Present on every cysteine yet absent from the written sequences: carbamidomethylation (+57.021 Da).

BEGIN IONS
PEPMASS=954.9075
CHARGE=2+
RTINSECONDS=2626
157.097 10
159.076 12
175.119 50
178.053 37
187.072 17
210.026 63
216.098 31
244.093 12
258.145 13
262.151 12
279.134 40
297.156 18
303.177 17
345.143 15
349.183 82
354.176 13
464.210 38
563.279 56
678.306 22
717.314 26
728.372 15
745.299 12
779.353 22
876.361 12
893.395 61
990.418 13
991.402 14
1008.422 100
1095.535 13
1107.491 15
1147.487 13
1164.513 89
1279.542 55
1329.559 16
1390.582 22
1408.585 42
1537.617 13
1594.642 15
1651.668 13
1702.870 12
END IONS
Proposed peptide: GVTGGEEDGVDNTDVDSSR (confidence 99%)
Formula: C73H117N23O37
Error: +1.2 ppm
Share of listed intensity explained: 79%
Backbone bonds with an ion: 17 of 18
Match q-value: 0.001
Observed mass: 1907.800 Da
Specificity: one end was not made by the enzyme
Fragment matches:
b2	157.10
TG internal	159.08
y1	175.12
GE internal	187.07
NT internal	216.10
GGE internal	244.09
b3	258.15
y2	262.15
b4-H2O	297.16
TGGE internal	345.14
y3	349.18
b5-H2O	354.18
y4	464.21
y5	563.28
y6	678.31
b8	745.30
y7	779.35
y8-NH3	876.36
y8	893.40
y9-H2O	990.42
y9-NH3	991.40
y9	1008.42
y10	1107.49
y11-NH3	1147.49
y11	1164.51
y12	1279.54
y13-H2O	1390.58
y13	1408.59
y14	1537.62
y15	1594.64
y16	1651.67

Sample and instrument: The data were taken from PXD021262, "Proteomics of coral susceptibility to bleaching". Sample conditions: organism: Montipora capitata; material: coral tissue and skeletal matrix. The proteins had been digested by trypsin. These are HCD spectra acquired on Q Exactive.